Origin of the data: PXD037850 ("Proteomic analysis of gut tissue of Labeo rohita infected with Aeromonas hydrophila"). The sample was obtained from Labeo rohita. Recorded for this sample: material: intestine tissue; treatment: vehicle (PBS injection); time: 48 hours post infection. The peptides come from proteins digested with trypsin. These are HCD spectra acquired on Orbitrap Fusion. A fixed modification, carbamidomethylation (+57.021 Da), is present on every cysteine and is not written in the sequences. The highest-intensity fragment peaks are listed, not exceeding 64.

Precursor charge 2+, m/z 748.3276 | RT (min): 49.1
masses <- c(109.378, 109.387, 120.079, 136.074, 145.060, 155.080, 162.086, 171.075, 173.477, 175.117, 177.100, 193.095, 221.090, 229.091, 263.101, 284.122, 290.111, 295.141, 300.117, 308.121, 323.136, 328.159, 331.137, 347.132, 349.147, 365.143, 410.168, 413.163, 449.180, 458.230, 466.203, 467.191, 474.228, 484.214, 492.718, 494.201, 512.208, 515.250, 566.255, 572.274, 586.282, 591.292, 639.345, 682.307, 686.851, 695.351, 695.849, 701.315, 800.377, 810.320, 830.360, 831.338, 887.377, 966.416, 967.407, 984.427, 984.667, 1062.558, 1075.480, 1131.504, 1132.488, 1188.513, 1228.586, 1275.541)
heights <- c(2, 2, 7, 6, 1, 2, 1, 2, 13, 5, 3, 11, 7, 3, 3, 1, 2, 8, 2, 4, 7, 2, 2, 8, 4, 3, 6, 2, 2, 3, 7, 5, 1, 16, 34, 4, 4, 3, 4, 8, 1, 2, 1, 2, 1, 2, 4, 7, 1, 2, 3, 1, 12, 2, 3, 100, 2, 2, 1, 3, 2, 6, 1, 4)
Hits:
1. GYSGFPGEEGGPGER (firm)
PTMs: none
Precursor error: +2.1 ppm
Bond coverage: 11 of 14
Residues whose order the peaks leave open: G1-Y2, P12-E14
Identified fragments:
m/z 120.08: imm. F
m/z 136.07: imm. Y
m/z 145.06: int SG
m/z 155.08: int PG
m/z 175.12: y1
m/z 193.10: a2
m/z 221.09: b2
m/z 284.12: int PGE
m/z 290.11: b3-H2O
m/z 308.12: b3
m/z 347.13: b4-H2O
m/z 365.14: b4
m/z 413.16: int PGEE
m/z 458.23: y4
m/z 484.21: a5
m/z 492.72: y10++
m/z 494.20: b5-H2O
m/z 512.21: b5
m/z 515.25: y5
m/z 566.26: y11++
m/z 572.27: y6
m/z 701.32: y7
m/z 830.36: y8
m/z 887.38: y9
m/z 966.42: y10-H2O
m/z 967.41: y10-NH3
m/z 984.43: y10
m/z 1131.50: y11
m/z 1188.51: y12
m/z 1275.54: y13